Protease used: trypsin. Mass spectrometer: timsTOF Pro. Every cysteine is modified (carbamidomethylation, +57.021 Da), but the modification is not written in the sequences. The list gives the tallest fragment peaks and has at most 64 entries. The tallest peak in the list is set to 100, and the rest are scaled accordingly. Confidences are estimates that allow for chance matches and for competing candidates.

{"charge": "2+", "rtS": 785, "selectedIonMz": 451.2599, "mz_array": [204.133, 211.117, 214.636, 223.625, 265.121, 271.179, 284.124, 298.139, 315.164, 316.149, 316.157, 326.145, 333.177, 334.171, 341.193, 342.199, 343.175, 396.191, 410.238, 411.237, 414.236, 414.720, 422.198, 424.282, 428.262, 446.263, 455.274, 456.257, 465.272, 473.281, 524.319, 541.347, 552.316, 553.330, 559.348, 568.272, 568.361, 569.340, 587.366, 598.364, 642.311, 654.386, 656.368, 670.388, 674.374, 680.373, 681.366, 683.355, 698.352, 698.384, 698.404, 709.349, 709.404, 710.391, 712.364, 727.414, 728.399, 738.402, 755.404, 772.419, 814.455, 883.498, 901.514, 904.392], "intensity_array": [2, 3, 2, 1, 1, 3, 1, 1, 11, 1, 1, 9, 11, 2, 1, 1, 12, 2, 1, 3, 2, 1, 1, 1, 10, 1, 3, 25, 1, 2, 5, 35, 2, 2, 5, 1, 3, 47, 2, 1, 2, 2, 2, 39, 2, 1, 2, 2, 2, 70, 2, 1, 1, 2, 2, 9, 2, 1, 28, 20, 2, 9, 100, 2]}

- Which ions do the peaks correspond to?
  precursor 901.514; b6 698.384; b5 569.340; a6 670.388; a5 541.347; b7 755.404; b4 456.257; b3 343.175; y3-18 315.164; y3 333.177; a4 428.262; b3-17 326.145; a7 727.414; y5 559.348; b2-17 211.117; y6 674.374; y6-18 656.368; b5-17 552.316; b6-17 681.366; y2 204.133; y4 446.263; y3-17 316.149; b6-18 680.373

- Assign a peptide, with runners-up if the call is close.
  * ARDLLEGK (confidence 99%)

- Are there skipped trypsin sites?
  1 skipped, after R2.

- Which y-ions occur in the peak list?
  y2, y3, y4, y5 and y6.

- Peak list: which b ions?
  b3, b4, b5, b6 and b7.

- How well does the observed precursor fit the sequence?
  The m/z should be 451.2587 in theory, so the error is +2.6 ppm.